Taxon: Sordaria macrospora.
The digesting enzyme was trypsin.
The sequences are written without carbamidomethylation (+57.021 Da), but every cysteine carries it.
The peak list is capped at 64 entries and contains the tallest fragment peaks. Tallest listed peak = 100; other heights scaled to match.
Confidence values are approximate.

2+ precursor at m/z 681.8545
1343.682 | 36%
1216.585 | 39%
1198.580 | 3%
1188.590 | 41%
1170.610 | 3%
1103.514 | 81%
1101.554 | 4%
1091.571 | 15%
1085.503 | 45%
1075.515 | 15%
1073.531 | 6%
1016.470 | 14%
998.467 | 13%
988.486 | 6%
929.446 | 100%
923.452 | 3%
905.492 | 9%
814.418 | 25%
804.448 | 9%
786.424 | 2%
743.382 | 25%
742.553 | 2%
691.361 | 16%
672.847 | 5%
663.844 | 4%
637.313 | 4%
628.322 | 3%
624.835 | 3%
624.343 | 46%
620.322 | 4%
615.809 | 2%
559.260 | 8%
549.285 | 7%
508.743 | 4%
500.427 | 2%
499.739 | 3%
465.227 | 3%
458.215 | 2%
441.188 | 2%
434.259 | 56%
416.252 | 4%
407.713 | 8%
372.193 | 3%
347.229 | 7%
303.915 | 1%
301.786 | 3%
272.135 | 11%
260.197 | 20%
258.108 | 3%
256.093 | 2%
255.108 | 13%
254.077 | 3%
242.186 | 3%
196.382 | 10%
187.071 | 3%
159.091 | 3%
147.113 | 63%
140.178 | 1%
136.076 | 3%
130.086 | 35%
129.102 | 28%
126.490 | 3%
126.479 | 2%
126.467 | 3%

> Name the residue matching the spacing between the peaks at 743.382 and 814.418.
Delta = 71.036; match: alanine (A) (residue mass 71.037).

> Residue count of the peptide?
12 residues long.

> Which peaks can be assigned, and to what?
y1 (147.113) | y2 (260.197) | y3 (347.229) | y4 (434.259) | y5 (549.285) | y6 (620.322) | y7 (691.361) | y8 (804.448) | y9 (905.492) | y10 (1091.571) | y11²⁺ (624.343) | b2 (272.135) | b3 (458.215) | b4 (559.260) | b6 (743.382) | b6²⁺ (372.193) | b7 (814.418) | b7²⁺ (407.713) | b8 (929.446) | b8²⁺ (465.227) | b9 (1016.470) | b9²⁺ (508.743) | b10 (1103.514) | b11 (1216.585) | y1-H2O (129.102) | y1-NH3 (130.086) | y2-H2O (242.186) | y4-H2O (416.252) | b2-NH3 (255.108) | b3-NH3 (441.188) | b9-H2O (998.467) | b9-H2O²⁺ (499.739) | b10-H2O (1085.503) | b11-H2O (1198.580) | a7 (786.424) | a9 (988.486) | a10 (1075.515) | prec-H2O²⁺ (672.847) | AD internal (187.071) | AAD internal (258.108) | imm(W) (159.091)

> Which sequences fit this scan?
DRWTLAADSSIK
Est. probability: 99%
Next best: nothing close